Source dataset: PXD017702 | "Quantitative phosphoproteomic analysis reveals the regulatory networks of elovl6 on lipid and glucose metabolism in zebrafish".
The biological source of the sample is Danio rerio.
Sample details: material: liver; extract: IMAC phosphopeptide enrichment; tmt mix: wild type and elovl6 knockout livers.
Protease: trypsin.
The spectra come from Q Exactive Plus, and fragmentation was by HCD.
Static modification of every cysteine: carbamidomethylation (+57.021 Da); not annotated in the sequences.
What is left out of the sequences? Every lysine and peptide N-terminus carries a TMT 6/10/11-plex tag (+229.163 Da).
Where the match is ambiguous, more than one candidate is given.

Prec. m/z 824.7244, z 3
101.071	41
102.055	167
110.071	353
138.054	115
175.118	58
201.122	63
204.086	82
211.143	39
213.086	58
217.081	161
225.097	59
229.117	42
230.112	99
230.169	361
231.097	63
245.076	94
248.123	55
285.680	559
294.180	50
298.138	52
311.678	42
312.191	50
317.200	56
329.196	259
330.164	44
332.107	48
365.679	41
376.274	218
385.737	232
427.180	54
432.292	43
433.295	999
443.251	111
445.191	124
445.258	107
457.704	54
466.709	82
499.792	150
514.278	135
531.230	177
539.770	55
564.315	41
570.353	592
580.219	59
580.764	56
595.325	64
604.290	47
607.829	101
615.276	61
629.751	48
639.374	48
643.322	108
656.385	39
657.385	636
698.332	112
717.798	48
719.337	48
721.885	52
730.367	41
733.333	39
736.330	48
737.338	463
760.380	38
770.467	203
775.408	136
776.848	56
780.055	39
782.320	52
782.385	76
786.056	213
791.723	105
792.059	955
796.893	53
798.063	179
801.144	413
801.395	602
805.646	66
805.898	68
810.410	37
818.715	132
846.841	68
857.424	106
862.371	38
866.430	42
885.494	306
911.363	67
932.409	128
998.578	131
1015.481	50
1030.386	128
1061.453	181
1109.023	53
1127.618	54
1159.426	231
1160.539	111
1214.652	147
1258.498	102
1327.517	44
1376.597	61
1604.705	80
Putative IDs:
#1 SQS[+79.9663]ESSDEVSELDLSHGK (prob. 80%)
#2 SQSES[+79.9663]SDEVSELDLSHGK (prob. 15%)
Same sequence; the site is what is uncertain.
From protein: C2 domain-containing protein 5 (c2cd5, A0A8M9PQ20)
Annotation for the leading candidate:
376.274  y1
433.295  y2
570.353  y3
285.680  y3^2
657.385  y4
329.196  y4^2
770.467  y5
385.737  y5^2
885.494  y6
443.251  y6^2
998.578  y7
499.792  y7^2
1127.618  y8
564.315  y8^2
1214.652  y9
607.829  y9^2
721.885  y11^2
866.430  y14^2
317.200  b1
445.258  b2
1030.386  b7
1159.426  b8
1258.498  b9
639.374  y4-H2O
857.424  y14-H2O^2
514.278  b3-H3PO4
643.322  b4-H3PO4
932.409  b7-H3PO4
1061.453  b8-H3PO4
1327.517  b10-H2O
1376.597  b11-H3PO4
1604.705  b13-H3PO4
792.059  precursor-H3PO4^3
818.715  precursor-H2O^3
201.122  internal LS
217.081  internal ES
225.097  internal SH
229.117  internal EV
245.076  internal DE
330.164  internal SEL
332.107  internal SDE
445.191  internal EVSE
101.071  imm Q
102.055  imm E
110.071  imm H
230.169  whole tag